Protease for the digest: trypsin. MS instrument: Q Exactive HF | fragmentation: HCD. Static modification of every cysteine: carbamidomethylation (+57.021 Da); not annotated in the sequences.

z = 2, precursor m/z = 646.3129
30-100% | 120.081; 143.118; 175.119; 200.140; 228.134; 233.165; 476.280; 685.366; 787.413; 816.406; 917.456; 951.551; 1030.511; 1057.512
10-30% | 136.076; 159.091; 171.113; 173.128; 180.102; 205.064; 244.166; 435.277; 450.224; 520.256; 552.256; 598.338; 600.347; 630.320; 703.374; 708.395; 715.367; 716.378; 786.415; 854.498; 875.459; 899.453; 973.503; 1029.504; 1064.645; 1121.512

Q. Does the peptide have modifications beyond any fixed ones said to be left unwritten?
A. Yes - oxidation on M4.

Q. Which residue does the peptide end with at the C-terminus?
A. R = arginine.

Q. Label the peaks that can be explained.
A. 175.119 = y(1) +R, 598.338 = y(4) +YLF, 685.366 = y(5) +S, 816.406 = y(6) +M, 917.456 = y(7) +T, 1121.512 = y(9) +GM[Oxidation], 171.113 = b(2) +GL, 228.134 = b(3) +G, 899.453 = y(7)-H2O, 450.224 = y(7)-H2O 2+, 1057.512 = y(9)-CH4SO, 552.256 = y(9)-H2O 2+, 143.118 = a(2), 200.140 = a(3), 205.064 = internal GM[Oxidation], 120.081 = Imm-F, 136.076 = Imm-Y

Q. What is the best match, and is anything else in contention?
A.
  GLGM[Oxidation]TMSYLFR 99%